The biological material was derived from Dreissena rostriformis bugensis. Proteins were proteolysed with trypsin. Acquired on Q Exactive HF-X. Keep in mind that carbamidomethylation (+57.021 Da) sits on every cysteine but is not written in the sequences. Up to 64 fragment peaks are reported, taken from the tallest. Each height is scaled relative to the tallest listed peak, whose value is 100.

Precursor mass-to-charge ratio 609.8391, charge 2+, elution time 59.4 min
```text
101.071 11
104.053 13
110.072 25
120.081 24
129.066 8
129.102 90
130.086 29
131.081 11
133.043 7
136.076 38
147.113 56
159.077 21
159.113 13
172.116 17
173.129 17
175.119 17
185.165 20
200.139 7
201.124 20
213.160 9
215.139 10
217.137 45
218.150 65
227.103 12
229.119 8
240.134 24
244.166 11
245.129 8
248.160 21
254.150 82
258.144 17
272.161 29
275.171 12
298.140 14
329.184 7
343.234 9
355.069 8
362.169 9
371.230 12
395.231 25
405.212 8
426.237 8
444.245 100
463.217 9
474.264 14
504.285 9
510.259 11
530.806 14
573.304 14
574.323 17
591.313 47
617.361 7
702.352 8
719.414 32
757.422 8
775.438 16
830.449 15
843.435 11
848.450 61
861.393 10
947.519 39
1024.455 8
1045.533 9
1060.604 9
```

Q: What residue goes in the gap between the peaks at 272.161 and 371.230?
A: The spacing of 99.069 matches valine (V), whose residue mass is 99.068.

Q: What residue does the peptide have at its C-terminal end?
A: Lysine, written K.

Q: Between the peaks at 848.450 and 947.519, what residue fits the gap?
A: The observed gap, 99.069, agrees with the residue mass of valine (V), 99.068.

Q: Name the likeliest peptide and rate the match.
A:
  ASLVEKFPEAK	almost certain

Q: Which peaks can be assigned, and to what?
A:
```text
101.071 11 n/a
104.053 13 n/a
110.072 25 n/a
120.081 24 immonium F
129.066 8 n/a
129.102 90 y1-H2O
130.086 29 y1-NH3
131.081 11 a2
133.043 7 n/a
136.076 38 n/a
147.113 56 y1
159.077 21 b2
159.113 13 n/a
172.116 17 n/a
173.129 17 n/a
175.119 17 n/a
185.165 20 int LV-CO
200.139 7 y2-H2O
201.124 20 y2-NH3
213.160 9 int LV
215.139 10 n/a
217.137 45 n/a
218.150 65 y2
227.103 12 int PE
229.119 8 int VE
240.134 24 int EK-H2O
244.166 11 a3
245.129 8 int FP
248.160 21 n/a
254.150 82 b3-H2O
258.144 17 int EK
272.161 29 b3
275.171 12 n/a
298.140 14 int PEA
329.184 7 y3-H2O
343.234 9 a4
355.069 8 n/a
362.169 9 n/a
371.230 12 b4
395.231 25 n/a
405.212 8 int EKF
426.237 8 y4-H2O
444.245 100 y4
463.217 9 n/a
474.264 14 y8^2
504.285 9 int VEKF
510.259 11 n/a
530.806 14 y9^2
573.304 14 y5-H2O
574.323 17 y10^2
591.313 47 y5
617.361 7 n/a
702.352 8 n/a
719.414 32 y6
757.422 8 b7-H2O
775.438 16 b7
830.449 15 y7-H2O
843.435 11 n/a
848.450 61 y7
861.393 10 n/a
947.519 39 y8
1024.455 8 n/a
1045.533 9 n/a
1060.604 9 y9
```